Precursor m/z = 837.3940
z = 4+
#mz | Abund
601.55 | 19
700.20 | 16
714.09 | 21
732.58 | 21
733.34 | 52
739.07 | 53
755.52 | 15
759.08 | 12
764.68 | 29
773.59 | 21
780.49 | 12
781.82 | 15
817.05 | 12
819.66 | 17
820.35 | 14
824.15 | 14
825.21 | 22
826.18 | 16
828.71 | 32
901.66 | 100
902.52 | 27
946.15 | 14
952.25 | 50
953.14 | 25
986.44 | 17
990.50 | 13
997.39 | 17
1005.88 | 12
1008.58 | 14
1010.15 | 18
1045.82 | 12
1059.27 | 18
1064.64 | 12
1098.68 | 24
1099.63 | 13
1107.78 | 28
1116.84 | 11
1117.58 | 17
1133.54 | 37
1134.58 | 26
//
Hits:
  NTVEHIYEFPTLTPDEVEDMISHPFETR (highly likely)
Mods: none
Formula: C149H220N36O50S
Share of listed intensity explained: 44%
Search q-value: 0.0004
Protein: GMP_PDE_delta domain-containing protein (CGI_10025677, K1S270)
Location: 169-196
Organism: Magallana gigas
Neutral mass: 3345.547 Da
Order taken from the database: N1-F9, P14-D19, M20-R28
Interpreted peaks:
| m/z | ion |
|---|---|
| 901.66 | y15(2+) |
| 739.07 | y19(3+) |
| 952.25 | y16(2+) |
| 1133.54 | b9 |
| 1107.78 | y19(2+) |
| 1134.58 | b9 iso1 |
| 773.59 | b13(2+) |
| 601.55 | y15(3+) |
| 1059.27 | y18(2+) |
| 986.44 | y8 or b8 |
| 1117.58 | y9 |
| 1008.58 | y17(2+) |

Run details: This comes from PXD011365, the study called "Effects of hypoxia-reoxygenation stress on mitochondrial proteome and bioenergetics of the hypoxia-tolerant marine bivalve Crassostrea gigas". organism=Magallana gigas. Recorded for this sample: material: gill mitochondria; extract: phosphoprotein-enriched mitochondrial proteins. The proteins underwent trypsin digestion. Fragments were measured at unit resolution, so match them within 0.5 m/z.